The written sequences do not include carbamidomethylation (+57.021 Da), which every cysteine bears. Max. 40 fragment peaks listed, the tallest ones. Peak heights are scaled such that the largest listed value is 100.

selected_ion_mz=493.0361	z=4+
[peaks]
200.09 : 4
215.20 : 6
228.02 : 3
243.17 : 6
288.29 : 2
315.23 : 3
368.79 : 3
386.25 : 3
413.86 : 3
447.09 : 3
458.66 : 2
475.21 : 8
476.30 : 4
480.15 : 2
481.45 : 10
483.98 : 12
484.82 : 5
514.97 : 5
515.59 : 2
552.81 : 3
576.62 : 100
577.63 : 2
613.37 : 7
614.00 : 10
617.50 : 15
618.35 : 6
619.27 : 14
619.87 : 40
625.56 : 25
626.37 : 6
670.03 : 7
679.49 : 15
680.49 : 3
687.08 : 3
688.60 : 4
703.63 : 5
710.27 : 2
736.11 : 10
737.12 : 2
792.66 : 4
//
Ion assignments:
315.23,y3 +PAK
386.25,y4 +A
617.50,y12^2
703.63,y14^2 +GD
576.62,y17^3 +ALH
243.17,b2 +LE
679.49,b13^2
736.11,b14^2 +L
792.66,b15^2 +L
481.45,y5-H2O
215.20,a2
Candidate peptides: {"LEALHGDPSRPALLLAPAK": "confident, 99%"}
PTMs: none; Chemical formula: C89H149N25O25; Calculated monoisotopic mass: 1968.1156 Da; Error: -0.2 ppm; Intensity explained: 48%; Bonds covered: 7 of 18; Source protein: U3 small nucleolar RNA-associated protein 22 (CHLRE_07g332800v5, A0A2K3DK03); Protein positions: 262-280; Residues whose order the peaks leave open: L1-E2, A3-H5, G6-D7, P8-L13, P17-K19

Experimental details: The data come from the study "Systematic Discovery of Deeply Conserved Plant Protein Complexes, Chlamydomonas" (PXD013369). Taxon: Chlamydomonas reinhardtii. Experimental condition: run type: fraction series; strain: UTEX 2337 (cell wall-less); material: whole cells; extract: nuclear extract (CelLytic PN kit); method: size exclusion fractionation (BioSep-SEC-s4000), Orbitrap Fusion; fraction: 27. Enzymatic digestion was performed using trypsin. MS2 resolution: low (0.5 m/z tolerance).